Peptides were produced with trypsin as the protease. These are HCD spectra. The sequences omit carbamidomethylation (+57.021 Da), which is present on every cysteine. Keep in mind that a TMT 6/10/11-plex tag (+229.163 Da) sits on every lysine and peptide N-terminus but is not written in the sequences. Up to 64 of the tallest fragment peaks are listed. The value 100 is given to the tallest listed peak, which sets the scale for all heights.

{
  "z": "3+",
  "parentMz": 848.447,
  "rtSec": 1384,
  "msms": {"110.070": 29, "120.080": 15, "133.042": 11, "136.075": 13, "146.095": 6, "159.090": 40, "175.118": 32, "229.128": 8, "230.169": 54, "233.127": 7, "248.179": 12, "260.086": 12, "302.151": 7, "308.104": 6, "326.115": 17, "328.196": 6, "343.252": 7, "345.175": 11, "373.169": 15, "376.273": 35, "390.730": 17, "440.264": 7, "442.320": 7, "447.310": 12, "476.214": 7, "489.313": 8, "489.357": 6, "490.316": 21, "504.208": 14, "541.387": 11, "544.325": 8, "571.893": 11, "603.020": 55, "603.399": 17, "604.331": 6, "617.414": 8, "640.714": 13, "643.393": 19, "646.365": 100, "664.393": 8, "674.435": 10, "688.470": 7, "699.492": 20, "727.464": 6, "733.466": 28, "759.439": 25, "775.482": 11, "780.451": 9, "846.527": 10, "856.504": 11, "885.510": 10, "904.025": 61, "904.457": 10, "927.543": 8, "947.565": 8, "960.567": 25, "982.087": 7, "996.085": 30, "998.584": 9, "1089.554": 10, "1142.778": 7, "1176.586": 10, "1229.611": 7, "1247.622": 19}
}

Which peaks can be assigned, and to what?
imm. Y at 136.075, imm. W at 159.090, tag ion at 230.169, b1 at 343.252, internal-TATA at 345.175, y1 at 376.273, b2-H2O at 440.264, y2 at 490.316, y3 at 603.399, y4 at 674.435, b5 at 759.439, y5 at 775.482, y7 at 947.565, b8 at 1089.554, b9 at 1176.586, b10-H2O at 1229.611, b10 at 1247.622

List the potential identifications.
IDSTISQDSAWYTATAINK
How sure: almost certain, 99%
Alternatives: none